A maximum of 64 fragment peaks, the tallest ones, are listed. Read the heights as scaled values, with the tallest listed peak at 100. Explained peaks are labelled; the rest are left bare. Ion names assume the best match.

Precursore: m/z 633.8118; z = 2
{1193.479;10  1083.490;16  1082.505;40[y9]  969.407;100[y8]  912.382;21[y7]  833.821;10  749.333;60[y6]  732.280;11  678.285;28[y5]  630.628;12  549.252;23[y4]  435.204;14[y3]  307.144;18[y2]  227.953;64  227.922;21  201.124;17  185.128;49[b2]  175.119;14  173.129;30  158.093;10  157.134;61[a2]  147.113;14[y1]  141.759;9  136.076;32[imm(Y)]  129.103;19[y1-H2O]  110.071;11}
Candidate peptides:
  ALLGYAENQC[Carbamidomethyl]K - 0.99
Modified residues: carbamidomethylation on C10
Molecular formula: C54H87N15O18S
Monoisotopic mass: 1265.6074 Da
Precursor mass error: +1.3 ppm
Bonds covered: 9 of 10
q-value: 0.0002
Stretches of unproven order: A1-L2

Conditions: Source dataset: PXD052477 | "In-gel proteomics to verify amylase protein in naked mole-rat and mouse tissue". Organisms in this study: Mus musculus and Heterocephalus glaber. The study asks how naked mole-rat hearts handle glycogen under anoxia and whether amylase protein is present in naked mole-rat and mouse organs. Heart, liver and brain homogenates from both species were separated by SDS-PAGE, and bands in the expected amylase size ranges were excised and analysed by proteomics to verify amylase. Conditions of this sample: extract: in-gel tryptic digest. The protease here was trypsin. The measurements used Orbitrap Exploris 480 as the mass spectrometer and HCD for fragmentation.